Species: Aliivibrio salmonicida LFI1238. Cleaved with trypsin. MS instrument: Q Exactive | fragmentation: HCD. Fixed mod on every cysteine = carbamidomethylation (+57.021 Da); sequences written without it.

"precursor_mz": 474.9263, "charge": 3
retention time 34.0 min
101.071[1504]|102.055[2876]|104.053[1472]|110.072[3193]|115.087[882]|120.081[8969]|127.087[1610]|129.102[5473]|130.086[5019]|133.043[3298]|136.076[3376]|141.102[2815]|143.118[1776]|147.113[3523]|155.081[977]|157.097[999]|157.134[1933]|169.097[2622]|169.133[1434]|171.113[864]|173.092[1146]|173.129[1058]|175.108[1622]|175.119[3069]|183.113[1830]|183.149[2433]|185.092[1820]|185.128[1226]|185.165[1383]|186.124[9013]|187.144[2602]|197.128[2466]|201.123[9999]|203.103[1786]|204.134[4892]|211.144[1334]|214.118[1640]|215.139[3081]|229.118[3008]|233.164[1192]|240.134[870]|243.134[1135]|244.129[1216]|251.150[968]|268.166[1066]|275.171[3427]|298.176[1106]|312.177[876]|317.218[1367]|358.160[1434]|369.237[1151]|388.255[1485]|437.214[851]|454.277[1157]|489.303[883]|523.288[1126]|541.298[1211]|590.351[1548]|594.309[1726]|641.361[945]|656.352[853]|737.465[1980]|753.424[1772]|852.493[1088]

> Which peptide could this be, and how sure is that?
NVDIEVADIHLGK (0.99)

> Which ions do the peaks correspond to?
* 102.06 = immonium E
* 110.07 = immonium H
* 129.10 = y1-H2O
* 130.09 = y1-NH3
* 147.11 = y1
* 186.12 = a2
* 204.13 = y2
* 214.12 = b2
* 317.22 = y3
* 358.16 = int(DIE)
* 437.21 = int(ADIH)
* 454.28 = y4
* 753.42 = y7
* 852.49 = y8